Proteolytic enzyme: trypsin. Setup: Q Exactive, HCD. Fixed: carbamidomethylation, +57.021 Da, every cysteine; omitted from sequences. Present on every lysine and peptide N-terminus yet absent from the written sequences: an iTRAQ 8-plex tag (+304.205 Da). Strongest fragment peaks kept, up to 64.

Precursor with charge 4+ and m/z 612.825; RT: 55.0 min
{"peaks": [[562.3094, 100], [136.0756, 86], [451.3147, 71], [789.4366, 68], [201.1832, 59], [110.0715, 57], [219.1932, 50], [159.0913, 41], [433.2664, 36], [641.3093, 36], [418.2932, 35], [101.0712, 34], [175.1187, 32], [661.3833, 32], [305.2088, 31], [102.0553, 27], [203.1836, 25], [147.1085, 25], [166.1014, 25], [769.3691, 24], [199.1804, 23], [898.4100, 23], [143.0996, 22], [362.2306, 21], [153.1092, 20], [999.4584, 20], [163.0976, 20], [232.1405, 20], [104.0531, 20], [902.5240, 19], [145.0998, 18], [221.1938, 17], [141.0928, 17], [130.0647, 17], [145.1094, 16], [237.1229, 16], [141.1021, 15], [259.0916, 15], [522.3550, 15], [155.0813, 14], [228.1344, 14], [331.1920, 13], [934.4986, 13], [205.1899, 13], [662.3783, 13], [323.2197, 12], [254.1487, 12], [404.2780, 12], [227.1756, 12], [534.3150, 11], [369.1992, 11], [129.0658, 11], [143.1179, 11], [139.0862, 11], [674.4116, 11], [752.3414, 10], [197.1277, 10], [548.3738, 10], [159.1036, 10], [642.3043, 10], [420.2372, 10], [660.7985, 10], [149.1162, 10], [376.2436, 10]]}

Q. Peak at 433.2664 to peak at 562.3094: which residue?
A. Delta = 129.0430; match: glutamate (E) (residue mass 129.0426).

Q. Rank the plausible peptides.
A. GAEVQILLGTYTEQGTNHGR (near certain)

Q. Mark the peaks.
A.
mz,ion
175.1187,y(1)+
232.1405,y(2)+
369.1992,y(3)+
641.3093,y(6)+
769.3691,y(7)+
898.4100,y(8)+
999.4584,y(9)+
660.7985,y(12)++
362.2306,b(1)+
433.2664,b(2)+
562.3094,b(3)+
661.3833,b(4)+
789.4366,b(5)+
902.5240,b(6)+
752.3414,y(7)-NH3+
534.3150,a(3)+
199.1804,internal IL-CO
227.1756,internal IL
228.1344,internal VQ
101.0712,Imm-Q
102.0553,Imm-E
110.0715,Imm-H
136.0756,Imm-Y